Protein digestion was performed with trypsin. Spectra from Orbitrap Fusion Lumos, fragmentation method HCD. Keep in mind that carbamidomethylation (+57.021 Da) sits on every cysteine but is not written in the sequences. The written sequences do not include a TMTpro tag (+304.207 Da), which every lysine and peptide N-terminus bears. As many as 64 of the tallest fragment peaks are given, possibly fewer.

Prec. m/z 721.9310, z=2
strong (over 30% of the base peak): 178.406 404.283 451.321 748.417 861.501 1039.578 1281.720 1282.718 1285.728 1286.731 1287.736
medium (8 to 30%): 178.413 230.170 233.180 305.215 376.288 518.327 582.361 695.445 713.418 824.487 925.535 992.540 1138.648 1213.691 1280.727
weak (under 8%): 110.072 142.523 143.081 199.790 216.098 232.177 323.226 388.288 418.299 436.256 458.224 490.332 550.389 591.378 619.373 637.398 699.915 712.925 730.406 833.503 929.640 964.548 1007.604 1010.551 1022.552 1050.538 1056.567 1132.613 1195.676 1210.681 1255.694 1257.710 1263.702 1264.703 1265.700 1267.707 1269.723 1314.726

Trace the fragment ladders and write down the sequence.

Neutral mass 1441.847 Da (precursor m/z 721.9310, 2+).

y series, reading in from the C-terminus, initial value water plus a proton (19.018):
y1 451.321: +432.303 = K(+304.21)
y2 582.361: +131.040 = M
y3 695.445: +113.084 = L/I
y4 824.487: +129.042 = E
y5 925.535: +101.048 = T
y6 1039.578: +114.043 = N
From the end of the y ladder to the whole peptide (MH+): 403.28 = V with the terminal +304.21

b series, N-terminal end first, starting from the mass of a proton (1.007):
b1 404.283: +403.276 = V with the terminal +304.21
b2 518.327: +114.044 = N
b3 619.373: +101.046 = T
b4 748.417: +129.044 = E
b5 861.501: +113.084 = L/I
b6 992.540: +131.039 = M
Beyond the last b ion, up to the whole peptide (MH+, less water): 432.30 = K(+304.21)

The peptide assignment is VNTELMK, for which the calculated mass is 1441.846 Da. The mass differences alone cannot distinguish L from I.

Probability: 99%
Annotated peaks: 305.215: tag ion, 376.288: a1, 404.283: b1, 451.321: y1, 458.224: internal NTEL, 490.332: a2, 518.327: b2, 582.361: y2, 591.378: a3, 619.373: b3, 695.445: y3, 712.925: parent-H2O²⁺, 713.418: parent-NH3²⁺, 730.406: b4-H2O, 748.417: b4, 824.487: y4, 833.503: a5, 861.501: b5, 925.535: y5, 964.548: a6, 992.540: b6, 1022.552: y6-NH3, 1039.578: y6